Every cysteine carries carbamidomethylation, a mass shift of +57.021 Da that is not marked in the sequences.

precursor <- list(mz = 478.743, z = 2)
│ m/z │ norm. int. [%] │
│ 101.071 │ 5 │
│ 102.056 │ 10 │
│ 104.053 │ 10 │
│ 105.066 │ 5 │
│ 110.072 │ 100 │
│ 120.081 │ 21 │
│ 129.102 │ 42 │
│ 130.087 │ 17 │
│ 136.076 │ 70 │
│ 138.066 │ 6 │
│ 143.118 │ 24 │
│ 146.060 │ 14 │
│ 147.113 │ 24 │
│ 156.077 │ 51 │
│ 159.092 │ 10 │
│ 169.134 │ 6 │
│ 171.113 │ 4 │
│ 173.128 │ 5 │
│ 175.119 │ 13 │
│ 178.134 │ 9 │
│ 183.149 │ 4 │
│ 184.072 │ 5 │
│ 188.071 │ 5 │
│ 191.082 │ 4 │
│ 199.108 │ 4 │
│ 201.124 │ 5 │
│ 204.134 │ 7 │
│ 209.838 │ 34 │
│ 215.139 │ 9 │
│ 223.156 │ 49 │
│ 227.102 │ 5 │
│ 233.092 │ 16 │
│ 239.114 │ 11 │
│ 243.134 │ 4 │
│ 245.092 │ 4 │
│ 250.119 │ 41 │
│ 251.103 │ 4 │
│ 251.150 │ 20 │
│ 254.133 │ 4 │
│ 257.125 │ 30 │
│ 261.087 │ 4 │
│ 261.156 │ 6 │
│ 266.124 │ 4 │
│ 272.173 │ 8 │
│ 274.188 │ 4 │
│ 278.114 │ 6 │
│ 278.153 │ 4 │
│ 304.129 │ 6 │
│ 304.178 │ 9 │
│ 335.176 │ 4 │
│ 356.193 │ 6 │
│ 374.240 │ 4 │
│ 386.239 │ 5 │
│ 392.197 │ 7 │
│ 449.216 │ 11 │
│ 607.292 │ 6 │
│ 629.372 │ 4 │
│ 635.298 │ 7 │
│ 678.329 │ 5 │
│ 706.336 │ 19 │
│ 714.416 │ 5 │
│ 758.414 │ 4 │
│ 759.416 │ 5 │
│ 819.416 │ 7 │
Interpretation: HIAWGGGMK (prob. 0.99)
Mods: none
Formula: C43H65N13O10S
Measured neutral mass: 955.471 Da
Order not fixed by the main ion series: none
Explained peaks:
104.05 imm. M
110.07 imm. H
129.10 y1-H2O
130.09 y1-NH3
147.11 y1
159.09 imm. W
223.16 a2
251.15 b2
278.15 y2
304.18 b3-H2O
335.18 y3
392.20 y4
449.22 y5
635.30 y6
706.34 y7
819.42 y8

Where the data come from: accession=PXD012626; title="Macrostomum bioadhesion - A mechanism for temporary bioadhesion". Species sampled: Macrostomum lignano. Experimental condition: strain: DV1; material: tail tissue; extract: deglycosylated. The sample was digested using trypsin. MS instrument: Q Exactive | fragmentation: HCD.